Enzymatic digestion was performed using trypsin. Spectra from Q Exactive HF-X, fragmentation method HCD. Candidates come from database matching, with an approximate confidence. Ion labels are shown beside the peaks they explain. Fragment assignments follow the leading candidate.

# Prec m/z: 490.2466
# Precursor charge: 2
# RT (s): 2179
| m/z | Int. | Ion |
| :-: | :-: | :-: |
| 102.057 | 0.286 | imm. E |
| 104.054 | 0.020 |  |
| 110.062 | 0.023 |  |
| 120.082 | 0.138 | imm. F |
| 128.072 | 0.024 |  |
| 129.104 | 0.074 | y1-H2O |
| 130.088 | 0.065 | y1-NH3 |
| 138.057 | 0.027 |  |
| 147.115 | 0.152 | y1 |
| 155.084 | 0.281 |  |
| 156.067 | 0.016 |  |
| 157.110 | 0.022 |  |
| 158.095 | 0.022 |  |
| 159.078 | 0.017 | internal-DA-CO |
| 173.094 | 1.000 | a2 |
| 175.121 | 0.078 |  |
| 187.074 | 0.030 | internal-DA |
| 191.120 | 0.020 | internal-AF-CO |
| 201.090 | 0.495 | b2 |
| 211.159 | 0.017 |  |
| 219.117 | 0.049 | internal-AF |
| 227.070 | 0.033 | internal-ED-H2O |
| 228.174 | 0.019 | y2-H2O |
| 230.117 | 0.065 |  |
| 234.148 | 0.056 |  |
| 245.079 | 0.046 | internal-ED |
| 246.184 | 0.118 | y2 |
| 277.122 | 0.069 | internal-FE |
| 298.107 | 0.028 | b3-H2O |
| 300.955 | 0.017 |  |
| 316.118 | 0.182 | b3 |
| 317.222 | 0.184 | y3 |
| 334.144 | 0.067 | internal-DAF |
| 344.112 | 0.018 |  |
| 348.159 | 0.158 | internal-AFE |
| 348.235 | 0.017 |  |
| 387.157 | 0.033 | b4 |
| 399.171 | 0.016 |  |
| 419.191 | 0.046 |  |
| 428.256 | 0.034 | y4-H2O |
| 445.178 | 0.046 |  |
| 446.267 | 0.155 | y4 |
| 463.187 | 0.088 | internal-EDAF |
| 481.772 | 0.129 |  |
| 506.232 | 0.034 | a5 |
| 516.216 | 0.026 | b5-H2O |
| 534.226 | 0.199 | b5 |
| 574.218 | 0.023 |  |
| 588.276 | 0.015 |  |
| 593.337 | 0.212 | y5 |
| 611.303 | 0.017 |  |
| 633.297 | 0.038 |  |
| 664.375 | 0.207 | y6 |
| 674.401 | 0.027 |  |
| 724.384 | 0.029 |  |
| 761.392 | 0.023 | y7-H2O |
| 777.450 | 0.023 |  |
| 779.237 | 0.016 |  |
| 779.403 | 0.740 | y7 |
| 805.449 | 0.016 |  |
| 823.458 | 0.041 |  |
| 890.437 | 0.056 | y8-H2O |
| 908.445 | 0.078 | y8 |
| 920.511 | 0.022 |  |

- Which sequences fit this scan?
  AEDAFEAVK, probability 99%